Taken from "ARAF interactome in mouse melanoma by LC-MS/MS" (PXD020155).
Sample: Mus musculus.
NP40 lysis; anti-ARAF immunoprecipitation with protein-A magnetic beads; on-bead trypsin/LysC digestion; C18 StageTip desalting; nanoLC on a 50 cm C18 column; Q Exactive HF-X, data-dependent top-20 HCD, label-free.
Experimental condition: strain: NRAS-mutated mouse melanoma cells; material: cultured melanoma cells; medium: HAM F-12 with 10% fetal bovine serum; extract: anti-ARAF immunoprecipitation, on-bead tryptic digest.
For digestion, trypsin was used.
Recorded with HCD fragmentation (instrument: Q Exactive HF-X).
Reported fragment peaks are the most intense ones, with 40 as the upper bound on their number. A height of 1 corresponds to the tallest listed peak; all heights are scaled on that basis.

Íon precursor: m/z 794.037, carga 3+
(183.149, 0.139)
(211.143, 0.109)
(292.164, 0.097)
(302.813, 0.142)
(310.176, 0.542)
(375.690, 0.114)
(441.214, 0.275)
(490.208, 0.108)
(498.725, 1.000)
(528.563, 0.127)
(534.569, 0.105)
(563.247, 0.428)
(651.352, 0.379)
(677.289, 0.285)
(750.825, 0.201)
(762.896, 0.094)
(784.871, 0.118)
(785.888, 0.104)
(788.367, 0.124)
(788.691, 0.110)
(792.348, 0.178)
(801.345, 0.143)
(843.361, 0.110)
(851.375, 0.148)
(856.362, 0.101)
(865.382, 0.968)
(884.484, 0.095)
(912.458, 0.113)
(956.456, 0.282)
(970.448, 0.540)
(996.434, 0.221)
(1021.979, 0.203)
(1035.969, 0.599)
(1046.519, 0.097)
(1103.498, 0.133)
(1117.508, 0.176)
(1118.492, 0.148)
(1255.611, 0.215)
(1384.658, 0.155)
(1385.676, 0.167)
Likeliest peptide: RRGHNEMDEPMFTQPLMYK (99%)
Mods: none | Chemical formula: C102H158N30O30S3 | Intensity explained: 77% | Species: Mus musculus | Order not fixed by the main ion series: R1-E6, M7-D8, P10-M11, P15-L16
What each peak is: internal-PL-CO at 183.15, internal-PL at 211.14, y2-H2O at 292.16, y2 at 310.18, b6²⁺ at 375.69, y3 at 441.21, b8-NH3²⁺ at 490.21, b8²⁺ at 498.73, b9²⁺ at 563.25, y5 at 651.35, b11²⁺ at 677.29, b12²⁺ at 750.83, prec-NH3³⁺ at 788.37, b13-H2O²⁺ at 792.35, b13²⁺ at 801.35, b14-H2O²⁺ at 856.36, b14²⁺ at 865.38, b16²⁺ at 970.45, b8 at 996.43, b17²⁺ at 1035.97, y18-H2O²⁺ at 1103.50, b18²⁺ at 1117.51, y10 at 1255.61, y11 at 1384.66